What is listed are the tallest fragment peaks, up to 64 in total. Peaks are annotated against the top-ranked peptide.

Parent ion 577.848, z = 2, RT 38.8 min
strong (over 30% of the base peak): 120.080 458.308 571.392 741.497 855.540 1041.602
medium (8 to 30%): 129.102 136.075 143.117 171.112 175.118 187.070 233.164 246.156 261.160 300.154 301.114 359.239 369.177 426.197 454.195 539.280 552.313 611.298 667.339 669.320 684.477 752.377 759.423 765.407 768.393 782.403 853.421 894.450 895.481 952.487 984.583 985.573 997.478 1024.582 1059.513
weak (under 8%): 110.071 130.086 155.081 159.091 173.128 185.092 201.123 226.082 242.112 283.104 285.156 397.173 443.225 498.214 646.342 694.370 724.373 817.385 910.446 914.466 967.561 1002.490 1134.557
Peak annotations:
* 175.12 = y1
* 246.16 = y2
* 359.24 = y3
* 458.31 = y4
* 571.39 = y5
* 684.48 = y6
* 741.50 = y7
* 855.54 = y8
* 984.58 = y9
* 1041.60 = y10
* 171.11 = b2
* 300.15 = b3
* 967.56 = y9-NH3
* 1024.58 = y10-NH3
* 397.17 = b4-NH3
* 454.20 = b5-NH3
* 143.12 = a2
* 187.07 = int. GE
* 283.10 = int. GEN-H2O
* 285.16 = int. NGI
* 301.11 = int. GEN
Peptide call: IGENGILVIAR
Estimated probability: 0.99
Mods: none; Cleavages seen: 10 of 10; Taxon: Saccharomyces cerevisiae; Measured neutral mass: 1153.681 Da; Residues the ladder does not order: none

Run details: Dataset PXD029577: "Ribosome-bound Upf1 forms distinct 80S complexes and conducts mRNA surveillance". Biological source: Saccharomyces cerevisiae. The sample: method: Orbitrap Fusion Lumos, C-terminal FLAG tag dataset. Proteolysis was carried out with trypsin.